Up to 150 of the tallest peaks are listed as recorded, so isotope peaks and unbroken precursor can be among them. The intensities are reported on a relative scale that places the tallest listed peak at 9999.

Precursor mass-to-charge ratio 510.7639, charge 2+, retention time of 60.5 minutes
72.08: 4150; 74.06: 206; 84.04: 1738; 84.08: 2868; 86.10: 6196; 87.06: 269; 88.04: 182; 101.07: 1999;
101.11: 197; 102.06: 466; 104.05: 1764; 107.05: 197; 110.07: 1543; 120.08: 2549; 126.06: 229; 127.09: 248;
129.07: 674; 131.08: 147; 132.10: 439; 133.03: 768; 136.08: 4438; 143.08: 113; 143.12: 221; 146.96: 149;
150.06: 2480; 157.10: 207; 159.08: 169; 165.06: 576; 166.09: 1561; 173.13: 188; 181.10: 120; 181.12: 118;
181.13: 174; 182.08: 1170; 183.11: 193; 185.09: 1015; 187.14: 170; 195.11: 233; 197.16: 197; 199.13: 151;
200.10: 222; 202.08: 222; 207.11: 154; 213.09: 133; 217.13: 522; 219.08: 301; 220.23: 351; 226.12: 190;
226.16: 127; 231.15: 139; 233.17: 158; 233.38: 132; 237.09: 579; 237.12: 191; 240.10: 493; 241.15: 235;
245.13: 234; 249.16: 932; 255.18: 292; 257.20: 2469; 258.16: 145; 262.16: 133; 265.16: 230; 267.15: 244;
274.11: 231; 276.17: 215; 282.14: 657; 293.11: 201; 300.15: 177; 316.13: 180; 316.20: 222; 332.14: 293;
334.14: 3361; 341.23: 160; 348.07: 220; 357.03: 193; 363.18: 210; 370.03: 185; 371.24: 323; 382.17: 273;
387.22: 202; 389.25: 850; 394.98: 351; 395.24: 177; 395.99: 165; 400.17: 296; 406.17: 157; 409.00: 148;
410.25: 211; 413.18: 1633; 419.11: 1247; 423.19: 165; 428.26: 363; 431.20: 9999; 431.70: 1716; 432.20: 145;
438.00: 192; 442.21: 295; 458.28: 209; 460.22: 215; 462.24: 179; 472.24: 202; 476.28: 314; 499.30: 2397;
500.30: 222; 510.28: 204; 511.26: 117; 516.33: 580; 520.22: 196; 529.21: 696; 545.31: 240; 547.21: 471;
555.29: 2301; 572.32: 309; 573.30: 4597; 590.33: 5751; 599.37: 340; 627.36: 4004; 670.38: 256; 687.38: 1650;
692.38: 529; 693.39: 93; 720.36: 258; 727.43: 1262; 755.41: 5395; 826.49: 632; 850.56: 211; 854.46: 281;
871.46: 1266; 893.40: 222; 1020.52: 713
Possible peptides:
* KFISNPPSM, confident
Formula: C46H73N11O13S
Precursor mass error: +2.2 ppm
Share of listed intensity explained: 46%
Backbone bonds with an ion: 7 of 8
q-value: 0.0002
Protein: G1/S-specific cyclin-D1 (CCND1, P24385)
Protein positions: 194-202
Observed mass: 1019.513 Da
Stretches of unproven order: K1-F2
Interpreted peaks: Imm-K-NH3 = 84.08, Imm-L/I = 86.10, Imm-N = 87.06, a1 = 101.11, Imm-M = 104.05, Imm-F = 120.08, y1 = 150.06, int PS-CO = 157.10, int PS = 185.09, int PP = 195.11, int SN = 202.08, y2-H2O = 219.08, y2 = 237.09, b2-H2O = 258.16, b2 = 276.17, int PPS = 282.14, y3-H2O = 316.13, y3 = 334.14, b3-H2O = 371.24, b3 = 389.25, y4-H2O = 413.18, y4 = 431.20, y4 isotope = 432.20, b4-H2O = 458.28, int FISN = 462.24, b4 = 476.28, b5-H2O = 572.32, b5-NH3 = 573.30, b5 = 590.33, b6 = 687.38, b8 = 871.46, prec = 1020.52

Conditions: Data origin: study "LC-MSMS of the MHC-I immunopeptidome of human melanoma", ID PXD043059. The sample was prepared from Homo sapiens. Sample details: extract: MHC class I immunoprecipitated peptides. The spectra come from peptides that were not subjected to protease digestion. The data come from orbitrap.